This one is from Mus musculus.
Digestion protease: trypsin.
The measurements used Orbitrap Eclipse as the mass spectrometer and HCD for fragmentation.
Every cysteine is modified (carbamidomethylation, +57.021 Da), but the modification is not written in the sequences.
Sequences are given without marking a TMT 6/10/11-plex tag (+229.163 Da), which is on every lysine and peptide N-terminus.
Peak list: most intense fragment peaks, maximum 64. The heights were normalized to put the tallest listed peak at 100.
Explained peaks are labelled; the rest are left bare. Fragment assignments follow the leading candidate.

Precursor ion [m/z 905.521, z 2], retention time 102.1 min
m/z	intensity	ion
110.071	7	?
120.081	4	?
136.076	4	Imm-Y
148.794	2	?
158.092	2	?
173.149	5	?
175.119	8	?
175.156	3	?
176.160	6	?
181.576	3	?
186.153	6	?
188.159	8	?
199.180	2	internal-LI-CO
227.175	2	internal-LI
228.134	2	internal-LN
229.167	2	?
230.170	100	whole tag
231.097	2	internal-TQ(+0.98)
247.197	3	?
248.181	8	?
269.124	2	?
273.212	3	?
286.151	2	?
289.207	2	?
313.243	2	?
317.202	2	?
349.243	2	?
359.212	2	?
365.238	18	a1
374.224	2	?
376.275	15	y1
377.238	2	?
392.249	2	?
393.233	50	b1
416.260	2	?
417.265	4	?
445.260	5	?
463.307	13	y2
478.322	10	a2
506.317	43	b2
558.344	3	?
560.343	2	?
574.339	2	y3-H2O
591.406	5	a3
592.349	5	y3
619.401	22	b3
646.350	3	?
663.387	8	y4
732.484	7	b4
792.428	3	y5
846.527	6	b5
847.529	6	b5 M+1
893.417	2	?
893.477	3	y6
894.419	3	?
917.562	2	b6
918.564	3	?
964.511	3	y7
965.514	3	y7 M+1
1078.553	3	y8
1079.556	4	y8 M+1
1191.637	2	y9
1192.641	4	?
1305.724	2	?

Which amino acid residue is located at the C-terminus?
Lysine, K.

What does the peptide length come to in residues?
Peptide length = 12 residues.

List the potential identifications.
YLILNATQ(+0.98)AESK
Chance of being right: 99%
Other candidates: none close

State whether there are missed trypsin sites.
No missed sites.